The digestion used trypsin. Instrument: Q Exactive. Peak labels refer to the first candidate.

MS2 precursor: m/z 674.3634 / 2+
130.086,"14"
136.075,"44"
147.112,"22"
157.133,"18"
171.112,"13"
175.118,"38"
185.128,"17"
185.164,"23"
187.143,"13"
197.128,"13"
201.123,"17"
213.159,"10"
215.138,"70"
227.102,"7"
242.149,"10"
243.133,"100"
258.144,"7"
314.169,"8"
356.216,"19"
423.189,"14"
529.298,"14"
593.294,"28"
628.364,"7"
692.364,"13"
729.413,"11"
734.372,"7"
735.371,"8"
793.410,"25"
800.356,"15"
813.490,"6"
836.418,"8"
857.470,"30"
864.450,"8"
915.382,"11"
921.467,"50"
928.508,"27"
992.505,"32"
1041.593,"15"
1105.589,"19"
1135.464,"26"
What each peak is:
- y1-NH3, 130.086
- y1, 147.112
- LA-CO internal, 157.133
- GI internal, 171.112
- LA internal, 185.128
- TV internal, 201.123
- a2, 215.138
- LAG internal, 242.149
- b2, 243.133
- y2-H2O, 258.144
- ELA internal, 314.169
- b3, 356.216
- y3, 423.189
- y5-CH4SO, 529.298
- y5, 593.294
- y6-CH4SO, 628.364
- y6, 692.364
- y7-CH4SO, 729.413
- y7, 793.410
- y9-CH4SO, 857.470
- y8, 864.450
- y9, 921.467
- y10-CH4SO, 928.508
- y10, 992.505
- y11-CH4SO, 1041.593
- y11, 1105.589
Suggested sequence: LELAGATVGIM[+15.9949]EK
Assignment confidence: 99%
Molecular formula: C58H102N14O20S | Monoisotopic mass: 1346.7116 Da | Error: +0.5 ppm | Share of listed intensity explained: 73% | Bond coverage: 9 of 12 | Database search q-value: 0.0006 | Observed mass: 1346.712 Da